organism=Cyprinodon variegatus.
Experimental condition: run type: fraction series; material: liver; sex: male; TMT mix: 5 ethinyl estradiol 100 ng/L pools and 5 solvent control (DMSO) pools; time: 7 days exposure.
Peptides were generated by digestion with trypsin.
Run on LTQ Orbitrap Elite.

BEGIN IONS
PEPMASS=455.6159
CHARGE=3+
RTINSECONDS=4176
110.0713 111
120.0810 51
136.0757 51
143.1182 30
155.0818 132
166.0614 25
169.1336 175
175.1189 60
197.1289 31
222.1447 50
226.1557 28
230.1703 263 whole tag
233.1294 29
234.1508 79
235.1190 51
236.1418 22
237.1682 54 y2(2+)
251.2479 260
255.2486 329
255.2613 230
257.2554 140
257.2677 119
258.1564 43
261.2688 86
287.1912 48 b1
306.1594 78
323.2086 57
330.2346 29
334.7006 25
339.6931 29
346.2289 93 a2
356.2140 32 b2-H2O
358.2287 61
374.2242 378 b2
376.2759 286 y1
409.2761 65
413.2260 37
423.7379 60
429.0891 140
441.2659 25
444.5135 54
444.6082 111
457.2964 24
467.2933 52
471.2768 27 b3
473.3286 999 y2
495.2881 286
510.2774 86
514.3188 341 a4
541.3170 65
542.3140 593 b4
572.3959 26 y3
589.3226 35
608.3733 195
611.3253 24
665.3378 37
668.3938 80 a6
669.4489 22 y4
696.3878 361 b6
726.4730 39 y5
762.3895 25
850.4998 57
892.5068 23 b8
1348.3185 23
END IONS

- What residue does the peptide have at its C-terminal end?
  Lysine, symbol K.

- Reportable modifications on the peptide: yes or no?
  Yep: a TMT 6/10/11-plex tag on the N-terminus and a TMT 6/10/11-plex tag on K10.

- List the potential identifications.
  (+229.16)-GSPAPGPVPK(+229.16)
Assignment confidence: very high

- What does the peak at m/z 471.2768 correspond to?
  The peak at m/z 471.2768 belongs to b3, i.e. the first 3 residues (GSP), charge 1+.